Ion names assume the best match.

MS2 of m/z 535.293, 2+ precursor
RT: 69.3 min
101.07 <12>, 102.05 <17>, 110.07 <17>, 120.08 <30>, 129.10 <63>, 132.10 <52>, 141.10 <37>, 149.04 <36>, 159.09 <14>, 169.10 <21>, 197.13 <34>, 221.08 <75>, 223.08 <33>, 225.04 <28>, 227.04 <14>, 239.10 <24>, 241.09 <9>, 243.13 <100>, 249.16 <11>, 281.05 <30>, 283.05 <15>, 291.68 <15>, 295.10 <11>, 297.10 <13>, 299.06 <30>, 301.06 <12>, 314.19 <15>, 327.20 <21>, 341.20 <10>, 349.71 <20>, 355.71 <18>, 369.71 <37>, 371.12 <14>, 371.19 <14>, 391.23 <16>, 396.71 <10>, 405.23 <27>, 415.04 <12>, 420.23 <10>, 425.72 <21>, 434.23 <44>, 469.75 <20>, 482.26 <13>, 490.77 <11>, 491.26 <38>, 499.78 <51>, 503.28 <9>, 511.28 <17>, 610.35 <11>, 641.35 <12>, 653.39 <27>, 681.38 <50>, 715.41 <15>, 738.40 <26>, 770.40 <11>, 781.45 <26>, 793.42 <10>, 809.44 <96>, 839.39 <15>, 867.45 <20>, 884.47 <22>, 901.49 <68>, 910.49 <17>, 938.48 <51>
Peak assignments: 101.07 = Imm-Q | 102.05 = Imm-E | 132.10 = y1+ | 141.10 = a2+ | 159.09 = Imm-W | 169.10 = b2+ | 243.13 = y2-H2O+ | 341.20 = b6++ | 371.19 = y3-H2O+ | 396.71 = b7-NH3++ | 405.23 = b7++ | 469.75 = b8++ | 490.77 = y8-H2O++ | 491.26 = y8-NH3++ | 499.78 = y8++ | 511.28 = b4+ | 610.35 = PWRGL internal | 653.39 = a6+ | 681.38 = b6+ | 715.41 = y6+ | 738.40 = PWRGLQ internal | 781.45 = a7+ | 809.44 = b7+ | 884.47 = y7-NH3+ | 901.49 = y7+ | 910.49 = a8+ | 938.48 = b8+
Top hit: APWRGLQEL
Chance of being right: 0.99
Also possible: none close
Calculated monoisotopic mass: 1068.5716 Da
Intensity explained: 51%
Bonds covered: 7 of 8
Protein's organism: Homo sapiens
Observed mass: 1068.571 Da

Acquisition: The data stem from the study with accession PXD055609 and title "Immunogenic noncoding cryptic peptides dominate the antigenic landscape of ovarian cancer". The sample is from Homo sapiens. The study asks whether HLA class I presents immunogenic cryptic peptides from noncoding genomic regions in ovarian cancer. HLA-I immunopeptidomics combined with RNA sequencing was applied to five metastatic ovarian tumors, and prioritized cryptic peptides were tested for stimulation of autologous CD8+ T cells. Conditions of this sample: clinical group: metastatic ovarian cancer; extract: HLA class I immunopeptidome. No protease digestion was performed before the peptides were measured. Which instrument and fragmentation? Orbitrap Eclipse and HCD.